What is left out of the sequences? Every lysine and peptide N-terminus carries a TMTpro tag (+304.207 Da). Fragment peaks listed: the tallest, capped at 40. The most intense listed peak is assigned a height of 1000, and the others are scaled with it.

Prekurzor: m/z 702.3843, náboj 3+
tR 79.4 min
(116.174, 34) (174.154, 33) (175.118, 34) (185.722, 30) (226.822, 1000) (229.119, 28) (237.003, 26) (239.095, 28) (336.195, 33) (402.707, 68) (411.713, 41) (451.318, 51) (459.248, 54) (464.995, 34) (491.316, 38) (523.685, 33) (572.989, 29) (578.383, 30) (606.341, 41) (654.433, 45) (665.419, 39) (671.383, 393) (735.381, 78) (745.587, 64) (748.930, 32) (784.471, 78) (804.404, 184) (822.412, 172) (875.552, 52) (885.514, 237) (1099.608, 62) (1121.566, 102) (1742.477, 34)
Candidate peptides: {"SVDESLADVTLPANLTR": "99%"}
Modifications: only the fixed ones
Mass error: -1.2 ppm
Cleavages seen: 10 of 16
Source protein: Glycine dehydrogenase (decarboxylating) (gcvP, Q6MPZ6)
Residues: 450-466
Neutral mass: 2104.131 Da
Identified fragments: y1+ (175.12); y6++ (336.20); b2+ (491.32); b3+ (606.34); y6+ (671.38); b4+ (735.38); y7+ (784.47); b5-H2O+ (804.40); b5+ (822.41); y8+ (885.51); y10+ (1099.61); b8+ (1121.57)

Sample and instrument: The proteins underwent trypsin digestion. Instrument of acquisition: Orbitrap Fusion Lumos.